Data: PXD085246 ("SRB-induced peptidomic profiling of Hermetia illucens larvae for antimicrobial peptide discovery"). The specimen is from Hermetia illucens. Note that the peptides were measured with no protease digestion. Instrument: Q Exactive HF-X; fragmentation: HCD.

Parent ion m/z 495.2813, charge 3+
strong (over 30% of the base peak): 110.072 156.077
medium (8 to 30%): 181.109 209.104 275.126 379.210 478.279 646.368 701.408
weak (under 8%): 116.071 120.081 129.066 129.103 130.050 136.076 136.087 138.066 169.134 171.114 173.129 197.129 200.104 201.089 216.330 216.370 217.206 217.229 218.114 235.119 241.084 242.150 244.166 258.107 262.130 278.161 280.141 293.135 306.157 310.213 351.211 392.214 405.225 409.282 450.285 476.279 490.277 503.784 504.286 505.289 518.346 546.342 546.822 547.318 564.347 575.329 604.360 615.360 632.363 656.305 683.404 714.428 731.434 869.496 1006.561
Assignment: HAAVVPAHPVLVHH
Posterior probability: 99%
PTMs: none
Molecular formula: C69H106N22O15
Matched intensity: 76%
Stretches of unproven order: H1-A2
Peak assignments: 110.072 [H immonium], 138.066 [y1-18], 156.077 [y1], 169.134 [VP-28 internal], 171.114 [AV internal], 181.109 [a2], 197.129 [VP internal], 209.104 [b2], 235.119 [HP internal], 242.150 [AAV internal], 262.130 [b3-18], 275.126 [y2-18], 280.141 [b3], 293.135 [y2], 306.157 [PAH internal], 310.213 [PVL internal], 351.211 [y6^2], 379.210 [b4], 392.214 [b8^2], 405.225 [VPAH internal], 409.282 [PVLV internal], 450.285 [a5], 478.279 [b5], 490.277 [b10^2], 503.784 [y9^2], 505.289 [y4], 546.342 [PVLVH internal], 546.822 [b11^2], 575.329 [b6], 604.360 [y5], 615.360 [PAHPVL internal], 646.368 [b7], 701.408 [y6], 1006.561 [y9]